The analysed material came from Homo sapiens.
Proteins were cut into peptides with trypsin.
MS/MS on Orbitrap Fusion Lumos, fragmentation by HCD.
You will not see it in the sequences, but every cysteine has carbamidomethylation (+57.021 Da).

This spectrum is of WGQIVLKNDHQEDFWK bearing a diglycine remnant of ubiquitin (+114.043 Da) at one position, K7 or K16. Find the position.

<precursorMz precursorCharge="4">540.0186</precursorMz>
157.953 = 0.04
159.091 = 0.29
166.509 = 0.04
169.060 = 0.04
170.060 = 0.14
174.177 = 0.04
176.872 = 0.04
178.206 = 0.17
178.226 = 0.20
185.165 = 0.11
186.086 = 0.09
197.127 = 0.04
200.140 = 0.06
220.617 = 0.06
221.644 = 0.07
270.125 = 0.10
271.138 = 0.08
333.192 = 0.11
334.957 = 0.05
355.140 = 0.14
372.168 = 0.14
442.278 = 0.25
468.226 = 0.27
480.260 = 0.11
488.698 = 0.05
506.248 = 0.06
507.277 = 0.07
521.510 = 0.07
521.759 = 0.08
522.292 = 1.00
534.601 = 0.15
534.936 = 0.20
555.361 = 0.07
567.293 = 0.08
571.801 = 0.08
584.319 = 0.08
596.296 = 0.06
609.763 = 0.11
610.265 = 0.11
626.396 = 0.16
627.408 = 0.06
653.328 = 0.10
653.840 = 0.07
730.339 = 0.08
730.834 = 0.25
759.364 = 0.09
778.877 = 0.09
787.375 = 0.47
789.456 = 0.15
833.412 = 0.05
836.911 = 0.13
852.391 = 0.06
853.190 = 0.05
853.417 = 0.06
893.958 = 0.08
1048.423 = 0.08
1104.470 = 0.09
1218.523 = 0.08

With the modification on K7 there is a fit to y2 at 333.192, y3 at 480.260 and b10^2 at 653.328; with it on K16 there is not. The modification sits at K7, so the peptide is WGQIVLK(+114.04)NDHQEDFWK.

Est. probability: 99%
Annotation:
333.192,y2
480.260,y3
852.391,y6
1104.470,y8
1218.523,y9
609.763,y9^2
730.834,y10^2
787.375,y11^2
836.911,y12^2
372.168,b3
584.319,b5
653.328,b10^2
355.140,b3-NH3
468.226,b4-NH3
567.293,b5-NH3
159.091,immonium W
610.265,y9^2 iso1